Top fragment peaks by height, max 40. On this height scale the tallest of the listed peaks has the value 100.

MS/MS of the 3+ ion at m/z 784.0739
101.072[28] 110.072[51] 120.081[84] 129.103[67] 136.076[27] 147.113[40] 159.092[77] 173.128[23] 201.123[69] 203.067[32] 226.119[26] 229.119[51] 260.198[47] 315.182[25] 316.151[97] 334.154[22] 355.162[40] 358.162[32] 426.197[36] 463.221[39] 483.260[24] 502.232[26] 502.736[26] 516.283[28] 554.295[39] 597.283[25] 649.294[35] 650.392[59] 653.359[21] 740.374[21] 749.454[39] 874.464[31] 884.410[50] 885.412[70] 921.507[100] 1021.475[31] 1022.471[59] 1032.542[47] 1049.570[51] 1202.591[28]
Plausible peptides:
* SDIFWKPQEAVQGDVGSFVLK | 99%
Modified residues: none | Molecular formula: C109H164N26O32 | Precursor error: -0.3 ppm | Share of listed intensity explained: 69% | Backbone bonds with an ion: 11 of 20 | Species: Homo sapiens | Neutral mass: 2349.200 Da | Order not shown by the fragments: S1-D2, K6-A10, G13-D14, G16-V19
Marked peaks:
- y1, 147.113
- y2, 260.198
- y6, 650.392
- y7, 749.454
- y9, 921.507
- y10, 1049.570
- b2, 203.067
- b3, 316.151
- b4, 463.221
- b5, 649.294
- b10, 1202.591
- y1-H2O, 129.103
- y10-NH3, 1032.542
- y10-H2O++, 516.283
- internal DI-CO, 201.123
- internal PQ, 226.119
- internal DI, 229.119
- internal WK, 315.182
- internal FW, 334.154
- internal PQE, 355.162
- internal PQEA, 426.197
- internal KPQE, 483.260
- Imm-Q, 101.072
- Imm-F, 120.081
- Imm-W, 159.092

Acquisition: Taxon: Homo sapiens. Sample conditions: material: kidney tissue; method: LC-MS/MS, Q Exactive HF. Fragmentation used: HCD.